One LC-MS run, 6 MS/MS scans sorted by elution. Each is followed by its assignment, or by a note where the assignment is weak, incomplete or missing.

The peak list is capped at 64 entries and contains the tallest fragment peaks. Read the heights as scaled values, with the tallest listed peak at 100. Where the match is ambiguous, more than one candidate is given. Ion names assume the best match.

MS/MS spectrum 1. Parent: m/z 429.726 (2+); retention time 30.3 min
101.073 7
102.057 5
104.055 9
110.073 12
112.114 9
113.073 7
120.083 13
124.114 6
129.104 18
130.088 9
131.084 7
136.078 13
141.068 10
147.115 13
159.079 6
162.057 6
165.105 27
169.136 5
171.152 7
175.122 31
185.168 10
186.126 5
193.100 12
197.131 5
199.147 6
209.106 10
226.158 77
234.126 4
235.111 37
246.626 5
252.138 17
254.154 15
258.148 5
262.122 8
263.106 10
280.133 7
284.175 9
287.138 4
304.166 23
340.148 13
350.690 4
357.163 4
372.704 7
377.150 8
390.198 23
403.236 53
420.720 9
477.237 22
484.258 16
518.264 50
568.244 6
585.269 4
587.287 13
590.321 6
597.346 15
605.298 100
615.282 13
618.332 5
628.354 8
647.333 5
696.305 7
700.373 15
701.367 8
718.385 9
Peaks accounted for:
175.122,y1
304.166,y2
403.236,y3
518.264,y4
587.287,y5
700.373,y6
350.690,y6++
159.079,b2
287.138,y2-NH3
141.068,b2-H2O
254.154,b3-H2O
131.084,a2
420.720,parent-H2O++
102.057,imm. E
Best candidate: GTLS[Dehydrated]DVER (confidence 0.65) / GT[Dehydrated]LSDVER (confidence 0.10)
Too few site-determining ions to place the modification firmly.

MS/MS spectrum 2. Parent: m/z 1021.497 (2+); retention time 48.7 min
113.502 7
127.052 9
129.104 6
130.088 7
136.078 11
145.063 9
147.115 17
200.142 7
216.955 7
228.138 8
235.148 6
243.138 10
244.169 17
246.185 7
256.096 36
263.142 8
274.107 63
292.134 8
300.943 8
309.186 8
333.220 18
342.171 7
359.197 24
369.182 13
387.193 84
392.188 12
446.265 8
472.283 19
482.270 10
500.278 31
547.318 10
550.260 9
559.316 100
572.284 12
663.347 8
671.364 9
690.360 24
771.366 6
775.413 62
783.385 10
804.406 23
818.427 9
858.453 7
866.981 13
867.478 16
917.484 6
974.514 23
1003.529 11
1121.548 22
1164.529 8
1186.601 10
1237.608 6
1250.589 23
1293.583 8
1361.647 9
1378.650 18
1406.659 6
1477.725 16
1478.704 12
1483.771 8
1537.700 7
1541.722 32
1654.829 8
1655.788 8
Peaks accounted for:
147.115,y1
246.185,y2
333.220,y3
559.316,y5
690.360,y6
804.406,y7
917.484,y8
974.514,y9
1121.548,y10
1250.589,y11
1378.650,y12
1541.722,y13
771.366,y13++
145.063,b2
274.107,b3
387.193,b4
500.278,b5
663.347,b6
129.104,y1-H2O
130.088,y1-NH3
1186.601,y11-CH4SO
1477.725,y13-CH4SO
127.052,b2-H2O
256.096,b3-H2O
369.182,b4-H2O
482.270,b5-H2O
359.197,a4
472.283,a5
200.142,int. LN-CO
228.138,int. LN
243.138,int. EI
292.134,int. YQ
136.078,imm. Y
Best candidate: GSEIIYQEM[Oxidation]GLNMPESVK at M+1 (confidence 0.99)
Explained intensity: 68%
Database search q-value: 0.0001

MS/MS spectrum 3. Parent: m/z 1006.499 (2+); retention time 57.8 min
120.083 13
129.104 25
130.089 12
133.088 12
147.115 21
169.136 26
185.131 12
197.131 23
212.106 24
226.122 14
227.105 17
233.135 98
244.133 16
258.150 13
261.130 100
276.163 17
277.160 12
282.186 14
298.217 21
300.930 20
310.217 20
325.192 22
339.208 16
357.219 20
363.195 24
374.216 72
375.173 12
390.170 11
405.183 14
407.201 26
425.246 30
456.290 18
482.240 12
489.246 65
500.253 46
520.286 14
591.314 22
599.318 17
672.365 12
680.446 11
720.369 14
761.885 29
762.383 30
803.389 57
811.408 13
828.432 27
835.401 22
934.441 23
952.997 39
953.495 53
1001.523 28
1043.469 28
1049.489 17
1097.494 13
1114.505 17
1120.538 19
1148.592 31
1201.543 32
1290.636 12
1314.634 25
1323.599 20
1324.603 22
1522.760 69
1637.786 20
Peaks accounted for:
147.115,y1
363.195,y3
500.253,y4
599.318,y5
1001.523,y9
1148.592,y10
1522.760,y13
761.885,y13++
1637.786,y14
261.130,b2
374.216,b3
489.246,b4
129.104,y1-H2O
130.089,y1-NH3
244.133,y2-H2O
482.240,y4-H2O
197.131,b2-CH4SO
310.217,b3-CH4SO
425.246,b4-CH4SO
1049.489,b9-H2O
233.135,a2
212.106,int. PN
375.173,int. PNY
120.083,imm. F
762.383,y13++ iso1
Best candidate: M[Oxidation]LLDPNYFGTMLVHTDK at M+1 (confidence 0.99)
Explained intensity: 52%
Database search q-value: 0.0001

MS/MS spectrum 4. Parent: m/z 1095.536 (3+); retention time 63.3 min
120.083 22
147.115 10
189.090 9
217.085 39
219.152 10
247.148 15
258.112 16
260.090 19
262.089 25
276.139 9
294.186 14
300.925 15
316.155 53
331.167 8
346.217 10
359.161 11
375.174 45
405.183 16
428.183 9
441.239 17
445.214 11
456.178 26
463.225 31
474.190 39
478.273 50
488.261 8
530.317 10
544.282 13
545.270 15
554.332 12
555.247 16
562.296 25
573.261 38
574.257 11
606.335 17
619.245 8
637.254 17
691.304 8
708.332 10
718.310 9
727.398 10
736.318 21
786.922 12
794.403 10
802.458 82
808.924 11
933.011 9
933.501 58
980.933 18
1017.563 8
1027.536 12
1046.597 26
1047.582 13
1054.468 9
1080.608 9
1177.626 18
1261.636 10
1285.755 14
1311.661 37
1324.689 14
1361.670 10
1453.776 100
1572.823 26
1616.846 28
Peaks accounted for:
147.115,y1
294.186,y2
530.317,y4
1017.563,y8
1261.636,y10
1572.823,y13
786.922,y13++
1361.670,y22++
217.085,b2
316.155,b3
463.225,b4
562.296,b5
445.214,b4-H2O
544.282,b5-H2O
189.090,a2
346.217,int. VFV
375.174,int. LTC[Carbamidomethyl]
405.183,int. FQE
441.239,int. EPTI
488.261,int. LTC[Carbamidomethyl]L
120.083,imm. F
Best candidate: SEVFVVEQ[Deamidated]EC[Carbamidomethyl]VFQEPTIEDLTC[Carbamidomethyl]LHVFK at M+1 (confidence 0.40) / SEVFVVEQEC[Carbamidomethyl]VFQ[Deamidated]EPTIEDLTC[Carbamidomethyl]LHVFK at M+1 (confidence 0.40) / SEVFVVEQEC[Carbamidomethyl]VFQEPTIEDLTC[Carbamidomethyl]LHVFK at M+2 (confidence 0.05)
Either deamidation, or the instrument picked a heavier isotope.

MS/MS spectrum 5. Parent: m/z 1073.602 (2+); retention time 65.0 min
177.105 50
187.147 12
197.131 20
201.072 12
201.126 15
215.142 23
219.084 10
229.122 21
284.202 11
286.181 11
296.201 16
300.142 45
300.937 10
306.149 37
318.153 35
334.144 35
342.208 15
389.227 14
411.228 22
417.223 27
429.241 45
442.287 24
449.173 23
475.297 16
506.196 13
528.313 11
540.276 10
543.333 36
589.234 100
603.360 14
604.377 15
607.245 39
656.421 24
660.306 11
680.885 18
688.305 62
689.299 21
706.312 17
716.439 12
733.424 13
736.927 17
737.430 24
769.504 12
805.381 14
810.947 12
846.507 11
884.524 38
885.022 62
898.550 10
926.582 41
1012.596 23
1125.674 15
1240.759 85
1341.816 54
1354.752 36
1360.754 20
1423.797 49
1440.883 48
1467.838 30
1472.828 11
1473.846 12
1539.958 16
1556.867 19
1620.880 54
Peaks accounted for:
604.377,y6
733.424,y7
846.507,y8
1240.759,y12
1341.816,y13
1440.883,y14
1539.958,y15
334.144,b2
449.173,b3
506.196,b4
607.245,b5
706.312,b6
805.381,b7
589.234,b5-H2O
688.305,b6-H2O
177.105,a1
306.149,a2
Best candidate: [Carbamidomethyl]-FEDGTVVTPALLIETGVISK (confidence 0.75)

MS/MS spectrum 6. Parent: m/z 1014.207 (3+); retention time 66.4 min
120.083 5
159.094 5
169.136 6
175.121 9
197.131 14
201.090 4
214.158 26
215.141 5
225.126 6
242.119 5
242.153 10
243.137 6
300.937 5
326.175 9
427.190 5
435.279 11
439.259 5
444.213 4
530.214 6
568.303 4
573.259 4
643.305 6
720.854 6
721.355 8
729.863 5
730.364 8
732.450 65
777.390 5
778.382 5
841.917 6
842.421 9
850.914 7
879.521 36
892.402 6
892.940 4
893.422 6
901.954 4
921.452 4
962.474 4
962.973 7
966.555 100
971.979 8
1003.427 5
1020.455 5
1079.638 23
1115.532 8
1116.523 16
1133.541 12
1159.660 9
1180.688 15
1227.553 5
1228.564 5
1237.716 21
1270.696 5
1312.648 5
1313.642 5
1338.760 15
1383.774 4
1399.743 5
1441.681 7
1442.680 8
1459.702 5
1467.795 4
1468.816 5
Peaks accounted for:
175.121,y1
435.279,y3
732.450,y6
879.521,y7
966.555,y8
1079.638,y9
1180.688,y10
1237.716,y11
1338.760,y12
1467.795,y13
242.153,b2
444.213,b4
1020.455,b8
1133.541,b9
729.863,b12++
225.126,b2-NH3
427.190,b4-NH3
1003.427,b8-NH3
1115.532,b9-H2O
1116.523,b9-NH3
1312.648,b11-NH3
1441.681,b12-NH3
720.854,b12-H2O++
777.390,b13-H2O++
841.917,b14-H2O++
892.940,b15-NH3++
921.452,b16-NH3++
971.979,b17-NH3++
214.158,a2
169.136,int. PV-CO
197.131,int. PV
215.141,int. TI
243.137,int. EL
326.175,int. PVE
439.259,int. LPVE
568.303,int. PVELE
120.083,imm. F
721.355,b12-H2O++ iso1
730.364,b12++ iso1
842.421,b14-H2O++ iso1
1313.642,b11-NH3 iso1
1442.680,b12-NH3 iso1
Best candidate: QIDSFEYHLPVELETGTISFPTVFIR at M+2 (confidence 0.99)
Explained intensity: 82%
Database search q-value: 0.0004

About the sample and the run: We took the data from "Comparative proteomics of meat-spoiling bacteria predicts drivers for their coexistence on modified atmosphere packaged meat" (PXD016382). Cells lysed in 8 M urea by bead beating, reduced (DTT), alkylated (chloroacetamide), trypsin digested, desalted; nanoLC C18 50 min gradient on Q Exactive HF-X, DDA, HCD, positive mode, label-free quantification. Recorded for this sample: material: bacterial cells; medium: meat simulation medium; time: exponential growth phase. Enzyme: trypsin. Instrument: Q Exactive HF-X (fragmentation by HCD).